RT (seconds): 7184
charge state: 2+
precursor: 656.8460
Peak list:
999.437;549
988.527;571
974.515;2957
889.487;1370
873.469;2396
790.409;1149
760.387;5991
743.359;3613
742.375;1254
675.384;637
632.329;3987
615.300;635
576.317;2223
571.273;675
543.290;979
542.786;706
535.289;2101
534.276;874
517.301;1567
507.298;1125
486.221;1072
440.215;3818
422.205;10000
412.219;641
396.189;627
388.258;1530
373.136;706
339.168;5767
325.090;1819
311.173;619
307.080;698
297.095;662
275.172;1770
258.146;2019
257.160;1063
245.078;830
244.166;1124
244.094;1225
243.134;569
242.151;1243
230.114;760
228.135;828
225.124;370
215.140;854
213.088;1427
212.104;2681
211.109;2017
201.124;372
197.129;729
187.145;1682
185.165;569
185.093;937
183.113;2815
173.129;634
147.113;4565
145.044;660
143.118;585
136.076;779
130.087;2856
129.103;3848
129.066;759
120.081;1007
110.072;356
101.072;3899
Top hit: (-17.03)-QVQTLQDELQK [99%]
PTMs: cyclisation to pyroglutamate on the N-terminus
Precursor mass error: +7.9 ppm
Share of listed intensity explained: 79%
Cleavages seen: 9 of 10
From protein: Microtubule-actin cross-linking factor 1, isoforms 1/2/3/4/5 (MACF1, Q9UPN3)
Residues: 3876-3886
Taxon: Homo sapiens
Neutral mass: 1311.677 Da
Order not fixed by the main ion series: Q1-V2
Ions assigned:
ion	m/z
y1	147.11
y2	275.17
y3	388.26
y4	517.30
y5	632.33
y6	760.39
y7	873.47
y8	974.52
b2	211.11
b3	339.17
b4	440.22
y1-H2O	129.10
y1-NH3	130.09
y2-H2O	257.16
y2-NH3	258.15
y5-NH3	615.30
y6-H2O	742.38
y6-NH3	743.36
y9-H2O++	542.79
b4-H2O	422.21
b5-H2O	535.29
a2	183.11
a3	311.17
a4	412.22
internal-TL-CO	187.15
internal-TL-H2O	197.13
internal-QT-H2O	212.10
internal-TL	215.14
internal-EL-H2O	225.12
internal-VQ	228.14
internal-QT	230.11
internal-LQ	242.15
internal-EL	243.13
internal-QD	244.09
internal-DE	245.08
internal-QDE	373.14
internal-LQDE	486.22
immonium Q	101.07

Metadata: Origin (species): Homo sapiens. Sample conditions: method: Q Exactive, LC-MS/MS. Digested with trypsin. Peptides were fragmented with HCD.